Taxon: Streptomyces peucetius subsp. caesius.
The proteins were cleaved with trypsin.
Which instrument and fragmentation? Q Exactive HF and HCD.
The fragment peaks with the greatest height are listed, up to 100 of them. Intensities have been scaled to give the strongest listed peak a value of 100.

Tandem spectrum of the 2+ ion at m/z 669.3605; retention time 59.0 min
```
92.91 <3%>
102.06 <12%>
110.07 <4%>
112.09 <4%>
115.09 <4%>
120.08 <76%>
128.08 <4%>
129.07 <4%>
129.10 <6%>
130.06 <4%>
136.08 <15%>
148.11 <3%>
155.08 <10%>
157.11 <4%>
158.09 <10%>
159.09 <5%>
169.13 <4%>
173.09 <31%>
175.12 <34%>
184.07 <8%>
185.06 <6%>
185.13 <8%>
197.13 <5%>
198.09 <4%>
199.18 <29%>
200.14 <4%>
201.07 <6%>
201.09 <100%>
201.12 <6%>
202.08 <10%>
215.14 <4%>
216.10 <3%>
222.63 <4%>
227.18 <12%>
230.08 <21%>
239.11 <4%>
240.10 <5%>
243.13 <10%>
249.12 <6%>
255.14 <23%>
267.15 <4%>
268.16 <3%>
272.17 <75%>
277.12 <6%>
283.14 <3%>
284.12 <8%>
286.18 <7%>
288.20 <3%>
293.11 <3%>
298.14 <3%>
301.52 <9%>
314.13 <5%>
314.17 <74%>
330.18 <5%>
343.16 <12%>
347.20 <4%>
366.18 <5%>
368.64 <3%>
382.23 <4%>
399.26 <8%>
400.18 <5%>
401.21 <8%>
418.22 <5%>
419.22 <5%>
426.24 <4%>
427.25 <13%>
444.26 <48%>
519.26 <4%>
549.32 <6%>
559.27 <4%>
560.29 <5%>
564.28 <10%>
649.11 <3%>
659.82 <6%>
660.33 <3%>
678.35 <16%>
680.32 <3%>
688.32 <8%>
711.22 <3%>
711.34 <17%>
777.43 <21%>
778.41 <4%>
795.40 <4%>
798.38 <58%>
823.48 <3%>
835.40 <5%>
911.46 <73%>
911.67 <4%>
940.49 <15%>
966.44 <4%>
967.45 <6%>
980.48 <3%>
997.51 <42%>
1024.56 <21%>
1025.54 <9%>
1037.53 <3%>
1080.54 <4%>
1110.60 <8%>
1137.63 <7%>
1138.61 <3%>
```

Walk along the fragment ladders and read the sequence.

Given a precursor m/z of 669.3605 and a charge of 2+, the neutral mass equals 1336.706 Da.

Start at 19.018 (water plus a proton) and follow the y series from the C-terminus:
y1 175.12: +156.10 = R
y2 272.17: +97.05 = P
y3 401.21: +129.04 = E
y4 564.28: +163.07 = Y
y5 711.34: +147.06 = F
y6 798.38: +87.04 = S
y7 911.46: +113.08 = L/I
y8 1024.56: +113.10 = L/I
y9 1137.63: +113.07 = L/I
Gap between the last y ion and the whole peptide (MH+): 200.08 = maybe A + E; order not shown

Starting from a proton (1.007), the b series reads from the N-terminus:
b2 201.09: +200.08 = maybe A + E; order not shown
b3 314.17: +113.08 = L/I

Sequence with mass gaps: [gap 200.08]LLLSFYEPR. Read L as L or I.

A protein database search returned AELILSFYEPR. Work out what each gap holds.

The gap of 200.08 is AE, calculated 200.080.
Whole peptide: calculated 1336.703 Da, measured 1336.706.

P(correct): 99%
Peak assignments: Imm-E = 102.06, Imm-R-NH3 = 112.09, Imm-F = 120.08, Imm-Y = 136.08, y1-H2O = 157.11, y1-NH3 = 158.09, a2 = 173.09, y1 = 175.12, int(LI-CO) = 199.18, b2 = 201.09, int(LS) = 201.12, int(EL-CO) = 215.14, int(LI) = 227.18, int(EL) = 243.13, y2-NH3 = 255.14, y2 = 272.17, a3 = 286.18, int(YE) = 293.11, b3 = 314.17, y3 = 401.21, y4 = 564.28, y5 = 711.34, y6 = 798.38, y7 = 911.46, y8 = 1024.56, y9 = 1137.63
Likely also present: NDLGYVENFLR (2+, m/z 670.34): b2 = 230.08, y2 = 288.20, b3 = 343.16, b4 = 400.18, y5 = 678.35, y6 = 777.43, y7 = 940.49, y8 = 997.51, y9 = 1110.60